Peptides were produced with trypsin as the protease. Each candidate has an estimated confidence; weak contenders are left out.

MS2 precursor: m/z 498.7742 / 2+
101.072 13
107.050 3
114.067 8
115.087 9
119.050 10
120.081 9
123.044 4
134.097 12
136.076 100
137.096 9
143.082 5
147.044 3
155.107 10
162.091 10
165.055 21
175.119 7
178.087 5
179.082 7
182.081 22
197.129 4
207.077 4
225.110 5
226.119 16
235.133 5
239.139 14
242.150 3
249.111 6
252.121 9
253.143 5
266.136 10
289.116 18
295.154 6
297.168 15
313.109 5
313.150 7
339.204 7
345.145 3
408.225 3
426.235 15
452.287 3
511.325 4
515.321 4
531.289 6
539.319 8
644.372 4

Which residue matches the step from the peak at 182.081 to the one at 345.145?
A difference of 163.064 is observed; it matches tyrosine (Y), residue mass 163.063.

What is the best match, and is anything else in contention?
#1 SPQLLIYY, probability 98%

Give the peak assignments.
mz,ion
101.07,imm(Q)
136.08,imm(Y)
182.08,y1
313.15,b3
339.20,internal PQL
345.15,y2
408.23,b4-H2O
426.24,b4
452.29,internal PQLL
511.33,a5
539.32,b5

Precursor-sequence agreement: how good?
Against the calculated m/z of 498.7737, the error is +1.1 ppm.

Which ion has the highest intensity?
The peak at m/z 136.076 is the ion imm(Y), which here means the immonium ion of tyrosine.